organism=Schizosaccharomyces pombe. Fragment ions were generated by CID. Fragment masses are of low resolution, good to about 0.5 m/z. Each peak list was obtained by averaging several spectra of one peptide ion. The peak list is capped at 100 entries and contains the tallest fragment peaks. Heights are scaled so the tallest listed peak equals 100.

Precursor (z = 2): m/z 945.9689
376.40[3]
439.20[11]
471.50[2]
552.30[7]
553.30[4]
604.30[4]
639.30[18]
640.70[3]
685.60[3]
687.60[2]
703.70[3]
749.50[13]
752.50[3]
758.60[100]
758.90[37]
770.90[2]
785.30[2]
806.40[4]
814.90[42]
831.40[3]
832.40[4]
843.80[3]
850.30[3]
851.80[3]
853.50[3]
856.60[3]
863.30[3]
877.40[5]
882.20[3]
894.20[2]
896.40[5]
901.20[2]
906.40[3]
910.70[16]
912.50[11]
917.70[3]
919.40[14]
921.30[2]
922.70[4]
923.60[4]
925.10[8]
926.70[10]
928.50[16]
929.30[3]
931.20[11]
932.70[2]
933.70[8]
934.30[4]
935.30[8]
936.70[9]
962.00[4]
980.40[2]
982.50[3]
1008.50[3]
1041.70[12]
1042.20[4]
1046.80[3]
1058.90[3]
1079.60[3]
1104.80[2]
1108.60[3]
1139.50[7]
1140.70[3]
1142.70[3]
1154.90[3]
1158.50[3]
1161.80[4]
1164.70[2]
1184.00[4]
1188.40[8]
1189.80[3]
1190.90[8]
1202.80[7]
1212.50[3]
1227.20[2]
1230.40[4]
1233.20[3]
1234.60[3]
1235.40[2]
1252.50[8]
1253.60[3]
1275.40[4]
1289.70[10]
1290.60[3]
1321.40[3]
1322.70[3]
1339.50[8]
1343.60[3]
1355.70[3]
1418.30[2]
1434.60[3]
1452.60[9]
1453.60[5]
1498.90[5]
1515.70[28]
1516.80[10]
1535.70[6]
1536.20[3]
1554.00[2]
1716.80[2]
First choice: VYLPETFEC[+57.0215]ISLTYR
Confidence: high
Monoisotopic mass: 1889.9233 Da
Matched intensity: 52%
Species: Schizosaccharomyces pombe
Assignments: 439.20 y3, 552.30 y4, 639.30 y5, 749.50 y12-H2O 2+, 752.50 y6, 758.60 y12 2+, 814.90 y13 2+, 832.40 b7-H2O, 850.30 b7, 912.50 y7, 936.70 p-H2O 2+, 1041.70 y8, 1139.50 b9, 1140.70 b9 iso1, 1188.40 y9, 1234.60 b10-H2O, 1235.40 b10-H2O iso1, 1252.50 b10, 1253.60 b10 iso1, 1289.70 y10, 1290.60 y10 iso1, 1339.50 b11, 1434.60 b12-H2O, 1452.60 b12, 1453.60 b12 iso1, 1515.70 y12, 1516.80 y12 iso1, 1535.70 b13-H2O, 1716.80 b14